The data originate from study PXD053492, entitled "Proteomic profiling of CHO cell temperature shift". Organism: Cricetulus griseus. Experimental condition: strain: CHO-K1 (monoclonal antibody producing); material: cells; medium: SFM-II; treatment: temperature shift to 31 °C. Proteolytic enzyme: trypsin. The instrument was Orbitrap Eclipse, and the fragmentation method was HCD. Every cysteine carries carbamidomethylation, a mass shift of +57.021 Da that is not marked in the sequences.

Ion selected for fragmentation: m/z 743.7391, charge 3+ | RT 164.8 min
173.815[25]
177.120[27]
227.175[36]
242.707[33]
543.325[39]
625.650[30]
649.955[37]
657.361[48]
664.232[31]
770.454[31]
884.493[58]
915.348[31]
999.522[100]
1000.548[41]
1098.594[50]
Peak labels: y10 = 999.522; y9 = 884.493; y11 = 1098.594; y6 = 657.361; b9-18 = 1000.548; y5 = 543.325; b2 = 227.175; y7 = 770.454
Possible sequences:
* LLLEVSYEAIVDGGINPASLR (0.90)
PTMs: none
Molecular formula: C100H165N25O32
Calculated monoisotopic mass: 2228.2052 Da
Error: -4.4 ppm
Share of listed intensity explained: 65%
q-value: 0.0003
Residues whose order the peaks leave open: L3-I10, P17-R21